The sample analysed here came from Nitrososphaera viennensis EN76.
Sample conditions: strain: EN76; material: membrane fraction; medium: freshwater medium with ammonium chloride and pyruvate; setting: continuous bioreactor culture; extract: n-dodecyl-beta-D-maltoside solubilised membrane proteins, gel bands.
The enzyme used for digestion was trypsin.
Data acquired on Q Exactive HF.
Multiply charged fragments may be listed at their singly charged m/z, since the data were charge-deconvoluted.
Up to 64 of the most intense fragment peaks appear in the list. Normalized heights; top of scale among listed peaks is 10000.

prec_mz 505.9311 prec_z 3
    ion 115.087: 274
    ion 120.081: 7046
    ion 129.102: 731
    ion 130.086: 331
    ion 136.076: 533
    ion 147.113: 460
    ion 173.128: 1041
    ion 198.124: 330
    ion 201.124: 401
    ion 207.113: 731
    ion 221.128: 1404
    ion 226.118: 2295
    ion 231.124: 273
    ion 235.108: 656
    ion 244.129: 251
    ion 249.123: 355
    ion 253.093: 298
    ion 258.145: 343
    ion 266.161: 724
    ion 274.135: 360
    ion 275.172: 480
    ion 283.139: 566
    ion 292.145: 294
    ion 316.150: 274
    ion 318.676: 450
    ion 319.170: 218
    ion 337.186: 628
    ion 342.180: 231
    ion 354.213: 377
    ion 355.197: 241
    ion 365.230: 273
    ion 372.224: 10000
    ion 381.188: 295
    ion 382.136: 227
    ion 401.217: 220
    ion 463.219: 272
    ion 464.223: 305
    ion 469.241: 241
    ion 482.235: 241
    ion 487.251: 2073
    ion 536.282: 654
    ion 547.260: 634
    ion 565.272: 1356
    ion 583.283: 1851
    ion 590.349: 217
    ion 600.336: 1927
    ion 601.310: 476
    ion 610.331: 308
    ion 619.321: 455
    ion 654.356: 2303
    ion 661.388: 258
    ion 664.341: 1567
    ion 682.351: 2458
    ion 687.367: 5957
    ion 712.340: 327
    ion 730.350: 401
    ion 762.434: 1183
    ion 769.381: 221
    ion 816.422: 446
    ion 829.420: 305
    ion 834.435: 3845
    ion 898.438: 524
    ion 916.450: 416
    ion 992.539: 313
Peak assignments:
372.22	y3
120.08	imm. F
687.37	y6
834.44	y7
682.35	b6
654.36	a6
226.12	int(PQ)
487.25	y4
600.34	y5
583.28	b5
664.34	b6-18
565.27	b5-18
173.13	int(TV-28)
207.11	int(FS-28)
129.10	y1-18
266.16	b2
235.11	int(FS)
283.14	b5-18^2
898.44	b8-18
275.17	y2
147.11	y1
816.42	y7-18
916.45	b8
201.12	int(TV)
354.21	y3-18
258.15	y2-17
130.09	y1-17
198.12	int(PQ-28)
829.42	b7
464.22	b4-18
253.09	int(HD)
381.19	b3
292.15	b5^2
316.15	int(SID)
463.22	int(FSID)
244.13	y4^2
482.24	b4
469.24	y4-18
355.20	y3-17
Putative IDs:
- KHDTTVFSIDPQK - firm, 99%
Modified residues: none
Formula: C67H106N18O22
Monoisotopic mass: 1514.7729 Da
Explained intensity: 83%
Neutral mass: 1514.771 Da
Residues whose order the peaks leave open: K1-H2